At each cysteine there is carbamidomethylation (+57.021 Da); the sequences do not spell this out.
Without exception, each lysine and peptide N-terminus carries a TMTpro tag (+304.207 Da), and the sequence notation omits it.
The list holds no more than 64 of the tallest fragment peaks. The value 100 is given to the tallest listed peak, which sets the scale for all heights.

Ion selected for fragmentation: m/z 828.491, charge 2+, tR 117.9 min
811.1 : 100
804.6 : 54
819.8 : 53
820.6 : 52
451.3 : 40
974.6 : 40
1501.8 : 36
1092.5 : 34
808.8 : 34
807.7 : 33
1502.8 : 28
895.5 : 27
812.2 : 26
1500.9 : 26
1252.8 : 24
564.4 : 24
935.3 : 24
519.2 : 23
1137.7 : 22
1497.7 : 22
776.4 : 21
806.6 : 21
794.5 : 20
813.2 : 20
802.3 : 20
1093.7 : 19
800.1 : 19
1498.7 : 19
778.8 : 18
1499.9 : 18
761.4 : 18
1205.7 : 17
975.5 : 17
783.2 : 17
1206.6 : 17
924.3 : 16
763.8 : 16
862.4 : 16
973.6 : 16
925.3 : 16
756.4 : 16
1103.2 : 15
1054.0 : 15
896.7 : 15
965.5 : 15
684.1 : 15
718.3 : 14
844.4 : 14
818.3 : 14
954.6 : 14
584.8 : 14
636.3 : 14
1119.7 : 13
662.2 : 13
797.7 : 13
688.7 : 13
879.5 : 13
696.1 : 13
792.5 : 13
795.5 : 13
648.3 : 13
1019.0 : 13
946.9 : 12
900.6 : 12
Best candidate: VDELTTEIK, probability 99%
Modified residues: only the fixed ones
Molecular formula: C61[13C]14H128N12[15N]4O24
Calculated monoisotopic mass: 1654.9638 Da
Share of listed intensity explained: 29%
Bond coverage: 7 of 8
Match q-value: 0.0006
Protein match: Centromere protein F (CENPF, P49454)
Position in protein: 2836-2844
Fragment annotation: 819.8 (p-H2O 2+), 451.3 (y_1), 1092.5 (b_7), 895.5 (y_5), 1252.8 (y_8), 564.4 (y_2), 519.2 (b_2), 1137.7 (y_7), 794.5 (y_4), 1093.7 (b_7 13C), 761.4 (b_4), 1205.7 (b_8), 1206.6 (b_8 13C), 862.4 (b_5), 896.7 (y_5 13C), 844.4 (b_5-H2O), 795.5 (y_4 13C), 648.3 (b_3)

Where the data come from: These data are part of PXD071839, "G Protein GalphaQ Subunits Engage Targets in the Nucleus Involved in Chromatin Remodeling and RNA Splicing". The sample under study is from Homo sapiens. Digestion was done with trypsin. Spectra from Orbitrap Fusion, fragmentation method CID. The fragment scans are low resolution (about ±0.5 m/z).